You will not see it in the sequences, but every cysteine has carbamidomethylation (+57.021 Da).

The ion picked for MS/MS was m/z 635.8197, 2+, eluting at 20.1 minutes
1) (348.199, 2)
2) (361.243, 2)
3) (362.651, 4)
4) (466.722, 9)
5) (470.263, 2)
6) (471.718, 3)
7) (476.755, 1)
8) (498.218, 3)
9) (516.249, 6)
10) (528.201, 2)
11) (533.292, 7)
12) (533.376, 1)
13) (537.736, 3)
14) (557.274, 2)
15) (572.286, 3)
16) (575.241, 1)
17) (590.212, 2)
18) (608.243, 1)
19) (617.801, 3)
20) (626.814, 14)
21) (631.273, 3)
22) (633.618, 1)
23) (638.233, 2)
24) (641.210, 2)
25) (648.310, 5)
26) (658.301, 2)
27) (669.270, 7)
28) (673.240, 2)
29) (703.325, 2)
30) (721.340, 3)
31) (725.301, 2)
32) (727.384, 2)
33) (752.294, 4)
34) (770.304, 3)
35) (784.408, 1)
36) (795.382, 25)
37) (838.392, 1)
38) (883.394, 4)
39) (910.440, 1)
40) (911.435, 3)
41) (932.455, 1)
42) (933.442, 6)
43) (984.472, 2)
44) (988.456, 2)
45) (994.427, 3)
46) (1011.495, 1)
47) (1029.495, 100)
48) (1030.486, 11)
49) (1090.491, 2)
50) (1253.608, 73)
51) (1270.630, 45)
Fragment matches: 361.243 is y3 | 533.292 is y5 | 648.310 is y6 | 932.455 is y8 | 466.722 is y8²⁺ | 1029.495 is y9 | 795.382 is b7 | 1011.495 is y9-H2O | 721.340 is b6-NH3 | 994.427 is b9-NH3 | 626.814 is precursor-H2O²⁺ | 1270.630 is precursor | 348.199 is int. IPH
Likeliest peptide: QIPHFDGDTIK
Confidence: 99%
Competing matches: none close
Theoretical neutral mass: 1269.6354 Da; Bond coverage: 6 of 10; Neutral mass: 1269.625 Da

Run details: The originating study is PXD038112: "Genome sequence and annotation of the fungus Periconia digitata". Biological source: Periconia digitata. Experimental condition: strain: Y3 (CNCM I-4278); material: mycelium. The enzyme used for digestion was trypsin. Measured on timsTOF Pro.